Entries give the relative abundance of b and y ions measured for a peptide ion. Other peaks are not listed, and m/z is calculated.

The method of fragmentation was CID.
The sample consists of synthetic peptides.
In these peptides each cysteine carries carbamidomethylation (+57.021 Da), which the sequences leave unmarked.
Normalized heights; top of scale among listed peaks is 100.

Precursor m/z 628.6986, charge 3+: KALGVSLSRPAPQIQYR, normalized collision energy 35
200.139|2 (b(2)), 235.160|1 (b(5)²⁺), 290.166|1 (y(4)²⁺), 313.223|3 (b(3)), 335.218|1 (b(7)²⁺), 338.182|1 (y(2)), 354.195|1 (y(5)²⁺), 370.245|1 (b(4)), 402.722|2 (y(6)²⁺), 438.240|1 (y(7)²⁺)
456.785|5 (b(9)²⁺), 466.241|1 (y(3)), 469.313|5 (b(5)), 486.767|1 (y(8)²⁺), 505.311|1 (b(10)²⁺), 540.830|2 (b(11)²⁺), 556.345|2 (b(6)), 564.817|2 (y(9)²⁺), 579.325|2 (y(4)), 589.356|1 (b(12)²⁺)
608.333|9 (y(10)²⁺), 653.385|2 (b(13)²⁺), 664.875|8 (y(11)²⁺), 669.429|1 (b(7)), 707.383|1 (y(5)), 708.391|30 (y(12)²⁺), 709.928|3 (b(14)²⁺), 756.461|1 (b(8)), 757.926|16 (y(13)²⁺), 773.957|2 (b(15)²⁺)
786.436|69 (y(14)²⁺), 804.436|3 (y(6)), 842.978|96 (y(15)²⁺), 855.489|2 (b(16)²⁺), 875.473|1 (y(7)), 878.497|100 (y(16)²⁺), 912.562|1 (b(9)), 972.526|6 (y(8)), 1009.615|1 (b(10)), 1080.652|1 (b(11))
1128.627|1 (y(9)), 1177.705|1 (b(12)), 1215.659|1 (y(10)), 1305.764|1 (b(13)), 1415.775|1 (y(12)), 1418.848|1 (b(14))

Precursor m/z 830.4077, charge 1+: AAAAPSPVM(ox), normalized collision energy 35
265.122|1 (y(2)), 285.156|1 (b(4)), 362.174|35 (y(3)), 382.208|1 (b(5)), 449.206|3 (y(4)), 469.241|3 (b(6)), 546.259|100 (y(5)), 566.293|1 (b(7)), 617.296|30 (y(6)), 665.362|25 (b(8))
688.333|12 (y(7)), 759.371|1 (y(8))

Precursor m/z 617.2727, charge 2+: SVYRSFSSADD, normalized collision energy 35
187.108|4 (b(2)), 249.072|19 (y(2)), 297.156|1 (b(5)²⁺), 320.109|5 (y(3)), 350.171|1 (b(3)), 407.141|9 (y(4)), 414.206|1 (b(7)²⁺), 457.722|9 (b(8)²⁺), 493.241|5 (b(9)²⁺), 494.173|20 (y(5))
506.272|15 (b(4)), 524.223|14 (y(9)²⁺), 550.754|100 (b(10)²⁺), 593.304|5 (b(5)), 641.241|5 (y(6)), 728.273|9 (y(7)), 740.373|38 (b(6)), 827.405|33 (b(7)), 884.374|4 (y(8)), 914.437|30 (b(8))
985.474|48 (b(9)), 1047.438|21 (y(9)), 1100.501|3 (b(10))

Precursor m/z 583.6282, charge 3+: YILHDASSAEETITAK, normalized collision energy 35
218.150|3 (y(2)), 267.168|1 (y(5)²⁺), 277.155|2 (b(2)), 319.198|15 (y(3)), 321.666|1 (b(5)²⁺), 331.690|1 (y(6)²⁺), 357.184|1 (b(6)²⁺), 390.239|1 (b(3)), 396.211|5 (y(7)²⁺), 400.701|2 (b(7)²⁺)
432.282|21 (y(4)), 444.217|4 (b(8)²⁺), 475.245|8 (y(9)²⁺), 479.735|19 (b(9)²⁺), 518.761|3 (y(10)²⁺), 527.298|2 (b(4)), 533.329|100 (y(5)), 544.256|38 (b(10)²⁺), 554.280|4 (y(11)²⁺), 608.778|20 (b(11)²⁺)
611.794|1 (y(12)²⁺), 642.325|1 (b(5)), 659.302|19 (b(12)²⁺), 662.372|39 (y(6)), 680.323|1 (y(13)²⁺), 713.362|4 (b(6)), 715.844|9 (b(13)²⁺), 736.865|14 (y(14)²⁺), 766.367|10 (b(14)²⁺), 791.415|39 (y(7))
793.407|3 (y(15)²⁺), 800.394|8 (b(7)), 801.886|4 (b(15)²⁺), 862.452|7 (y(8)), 887.426|8 (b(8)), 949.484|2 (y(9)), 958.463|9 (b(9)), 1036.516|1 (y(10)), 1087.505|3 (b(10)), 1107.553|1 (y(11))
1216.548|1 (b(11)), 1222.580|1 (y(12)), 1317.596|1 (b(12))

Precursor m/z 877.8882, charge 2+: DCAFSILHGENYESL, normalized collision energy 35
276.065|3 (b(2)), 347.102|9 (b(3)), 348.177|7 (y(3)), 472.718|1 (b(8)²⁺), 494.170|11 (b(4)), 501.229|2 (b(9)²⁺), 511.240|7 (y(4)), 531.249|1 (y(9)²⁺), 565.750|2 (b(10)²⁺), 581.202|6 (b(5))
622.772|5 (b(11)²⁺), 625.283|10 (y(5)), 631.307|3 (y(11)²⁺), 694.286|7 (b(6)), 704.304|31 (b(12)²⁺), 704.841|31 (y(12)²⁺), 740.359|3 (y(13)²⁺), 768.825|100 (b(13)²⁺), 807.371|14 (b(7)), 811.347|11 (y(7))
812.341|78 (b(14)²⁺), 820.375|77 (y(14)²⁺), 944.429|14 (b(8)), 948.406|17 (y(8)), 1001.451|3 (b(9)), 1061.490|21 (y(9)), 1130.494|54 (b(10)), 1174.574|8 (y(10)), 1244.536|39 (b(11)), 1261.606|25 (y(11))
1407.600|43 (b(12)), 1408.674|32 (y(12)), 1479.711|4 (y(13)), 1536.642|35 (b(13)), 1623.674|1 (b(14))

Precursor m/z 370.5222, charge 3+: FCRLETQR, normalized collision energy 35
152.092|1 (y(2)²⁺), 175.119|2 (y(1)), 202.616|3 (y(3)²⁺), 232.607|3 (b(3)²⁺), 267.138|1 (y(4)²⁺), 289.149|4 (b(4)²⁺), 303.178|6 (y(2)), 308.106|6 (b(2)), 323.680|1 (y(5)²⁺), 353.671|24 (b(5)²⁺)
401.730|49 (y(6)²⁺), 404.195|32 (b(6)²⁺), 404.225|32 (y(3)), 464.207|3 (b(3)), 468.224|1 (b(7)²⁺), 481.745|100 (y(7)²⁺), 533.268|7 (y(4)), 577.292|2 (b(4)), 646.352|1 (y(5)), 706.334|2 (b(5))
807.382|1 (b(6))